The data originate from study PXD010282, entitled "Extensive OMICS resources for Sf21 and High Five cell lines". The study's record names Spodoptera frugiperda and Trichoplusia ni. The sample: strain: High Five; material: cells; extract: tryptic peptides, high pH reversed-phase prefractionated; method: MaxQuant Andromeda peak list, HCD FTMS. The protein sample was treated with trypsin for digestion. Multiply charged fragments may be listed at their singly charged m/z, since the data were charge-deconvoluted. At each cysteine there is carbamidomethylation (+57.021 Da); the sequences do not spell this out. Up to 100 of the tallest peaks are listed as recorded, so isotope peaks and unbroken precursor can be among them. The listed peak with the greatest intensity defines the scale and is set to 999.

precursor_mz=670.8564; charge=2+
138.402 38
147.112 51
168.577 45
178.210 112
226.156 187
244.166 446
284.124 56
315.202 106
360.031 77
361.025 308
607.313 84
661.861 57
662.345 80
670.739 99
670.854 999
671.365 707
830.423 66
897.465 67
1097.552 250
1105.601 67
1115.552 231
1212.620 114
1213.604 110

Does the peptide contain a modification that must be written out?
Nope.

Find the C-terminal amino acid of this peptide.
Lysine (K)

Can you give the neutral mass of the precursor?
Neutral mass: 1339.698 Da; formula: (m/z − 1.00728) × 2.

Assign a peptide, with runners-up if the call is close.
KPGEVTSPTEAPK
Est. probability: 99%

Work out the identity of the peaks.
147.112: y1, 226.156: b2, 244.166: y2, 284.124: internal-PGE, 315.202: y3, 661.861: prec-H2O++, 662.345: prec-NH3++, 670.854: prec++, 830.423: y8, 897.465: b9, 1097.552: b11, 1115.552: y11, 1212.620: y12

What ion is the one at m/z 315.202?
Assignment for m/z 315.202: y3, i.e. the last 3 residues (APK), charge 1+.

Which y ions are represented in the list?
y1, y2, y3, y8, y11 and y12.

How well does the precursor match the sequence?
The theoretical m/z is 670.8564, which gives an error of -0.1 ppm.

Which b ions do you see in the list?
b2, b9 and b11.